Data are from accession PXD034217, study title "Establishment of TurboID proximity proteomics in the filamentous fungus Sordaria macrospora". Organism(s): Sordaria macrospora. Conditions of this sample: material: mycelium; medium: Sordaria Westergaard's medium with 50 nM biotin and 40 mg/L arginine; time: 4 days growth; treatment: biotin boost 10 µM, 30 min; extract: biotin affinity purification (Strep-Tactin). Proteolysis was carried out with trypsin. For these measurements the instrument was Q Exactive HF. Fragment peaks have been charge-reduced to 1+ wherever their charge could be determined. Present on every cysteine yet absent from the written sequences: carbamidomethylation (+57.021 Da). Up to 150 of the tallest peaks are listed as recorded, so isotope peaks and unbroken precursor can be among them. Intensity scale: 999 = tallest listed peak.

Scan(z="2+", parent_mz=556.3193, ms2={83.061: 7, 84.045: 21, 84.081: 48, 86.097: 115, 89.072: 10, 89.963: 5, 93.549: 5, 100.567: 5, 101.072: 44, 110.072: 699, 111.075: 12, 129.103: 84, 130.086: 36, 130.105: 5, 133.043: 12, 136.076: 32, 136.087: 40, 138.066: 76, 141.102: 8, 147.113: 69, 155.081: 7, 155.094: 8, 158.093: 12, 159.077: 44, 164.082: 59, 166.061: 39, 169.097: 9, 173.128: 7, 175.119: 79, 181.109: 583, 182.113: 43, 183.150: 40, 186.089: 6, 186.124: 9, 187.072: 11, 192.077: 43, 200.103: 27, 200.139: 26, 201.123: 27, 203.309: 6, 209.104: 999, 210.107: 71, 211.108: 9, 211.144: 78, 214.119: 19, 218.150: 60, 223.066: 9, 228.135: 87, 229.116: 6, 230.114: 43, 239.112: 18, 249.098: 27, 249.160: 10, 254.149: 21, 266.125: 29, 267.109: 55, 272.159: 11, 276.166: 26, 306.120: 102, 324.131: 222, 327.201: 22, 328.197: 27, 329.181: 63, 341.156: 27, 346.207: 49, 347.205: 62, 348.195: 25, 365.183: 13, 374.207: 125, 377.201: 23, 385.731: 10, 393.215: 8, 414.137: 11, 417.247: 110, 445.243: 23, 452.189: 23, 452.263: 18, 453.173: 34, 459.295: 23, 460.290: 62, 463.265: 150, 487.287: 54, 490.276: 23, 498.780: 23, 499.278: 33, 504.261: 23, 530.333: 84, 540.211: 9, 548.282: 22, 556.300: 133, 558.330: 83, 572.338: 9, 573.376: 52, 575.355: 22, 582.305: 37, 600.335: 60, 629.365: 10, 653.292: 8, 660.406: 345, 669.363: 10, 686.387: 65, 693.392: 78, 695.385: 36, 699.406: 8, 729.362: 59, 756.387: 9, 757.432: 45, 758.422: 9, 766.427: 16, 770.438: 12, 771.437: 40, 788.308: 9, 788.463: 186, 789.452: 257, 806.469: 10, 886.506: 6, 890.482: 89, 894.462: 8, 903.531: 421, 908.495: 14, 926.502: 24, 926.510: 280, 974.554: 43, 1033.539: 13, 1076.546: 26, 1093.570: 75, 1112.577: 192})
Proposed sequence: HAPLYLAQAK
ID confidence: 0.99
Formula: C52H82N14O13 | Theoretical neutral mass: 1110.6186 Da | Intensity explained: 58% | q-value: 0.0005 | Protein's organism: Sordaria macrospora
Peaks accounted for:
- imm. Q-NH3, 84.05
- imm. K-NH3, 84.08
- imm. L/I, 86.10
- imm. Q, 101.07
- imm. H, 110.07
- imm. H iso1, 111.08
- y1-H2O, 129.10
- y1-NH3, 130.09
- y1-H2O iso1, 130.11
- imm. Y, 136.08
- int. AP-CO, 141.10
- y1, 147.11
- int. AP, 169.10
- a2, 181.11
- a2 iso1, 182.11
- int. PL-CO, 183.15
- int. AQ, 200.10
- y2-H2O, 200.14
- y2-NH3, 201.12
- b2, 209.10
- b2 iso1, 210.11
- b2 iso2, 211.11
- int. PL, 211.14
- y2, 218.15
- y3-H2O, 328.20
- y3-NH3, 329.18
- y3, 346.21
- y6++, 347.21
- b6++, 348.20
- int. PLY, 374.21
- y4, 417.25
- int. APLY, 445.24
- y8++, 452.26
- y5, 530.33
- int. PLYLA, 558.33
- b5, 582.31
- int. PLYLAQ, 686.39
- y6, 693.39
- b6, 695.39
- b7, 766.43
- y7-NH3, 789.45
- y7, 806.47
- y8-NH3, 886.51
- y8, 903.53
- y9, 974.55